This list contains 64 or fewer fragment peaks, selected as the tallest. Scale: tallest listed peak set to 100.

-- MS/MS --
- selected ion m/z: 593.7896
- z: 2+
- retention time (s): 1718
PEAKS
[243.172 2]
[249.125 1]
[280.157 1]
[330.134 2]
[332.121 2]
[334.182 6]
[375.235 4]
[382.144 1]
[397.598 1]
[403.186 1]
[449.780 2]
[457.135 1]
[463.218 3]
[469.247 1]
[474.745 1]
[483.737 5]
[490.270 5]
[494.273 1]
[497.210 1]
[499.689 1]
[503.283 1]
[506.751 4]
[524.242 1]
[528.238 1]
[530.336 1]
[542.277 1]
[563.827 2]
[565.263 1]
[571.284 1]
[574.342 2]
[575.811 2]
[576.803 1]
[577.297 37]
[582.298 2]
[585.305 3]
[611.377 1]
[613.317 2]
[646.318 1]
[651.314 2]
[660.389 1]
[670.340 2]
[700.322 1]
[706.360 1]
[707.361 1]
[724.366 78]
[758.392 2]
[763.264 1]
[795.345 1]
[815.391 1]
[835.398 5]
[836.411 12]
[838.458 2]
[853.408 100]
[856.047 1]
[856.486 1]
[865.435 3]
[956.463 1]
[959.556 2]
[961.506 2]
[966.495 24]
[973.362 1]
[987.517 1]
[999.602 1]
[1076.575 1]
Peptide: GYIEFSDLSR (99%)
Theoretical neutral mass: 1185.5666 Da
Matched intensity: 74%
Bonds covered: 6 of 9
Neutral mass: 1185.565 Da
Order not fixed by the main ion series: G1-Y2, L8-R10
What each peak is:
334.182  b3
375.235  y3
403.186  internal SDLS
463.218  b4
474.745  y8-H2O^2
490.270  y4
577.297  y5
706.360  y6-H2O
724.366  y6
835.398  y7-H2O
853.408  y7
966.495  y8

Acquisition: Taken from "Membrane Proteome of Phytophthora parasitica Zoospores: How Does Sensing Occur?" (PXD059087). Organism of origin: Phytophthora nicotianae. Conditions of this sample: material: zoospore flagella membrane fraction; time: zoospore stage; medium: V8 liquid medium, then 2% water agar for 7 days, zoospores released in water; extract: membrane-enriched (Mem-PER), SDS-PAGE gel band in-gel tryptic digest. Enzyme: trypsin. Instrument | timsTOF Pro.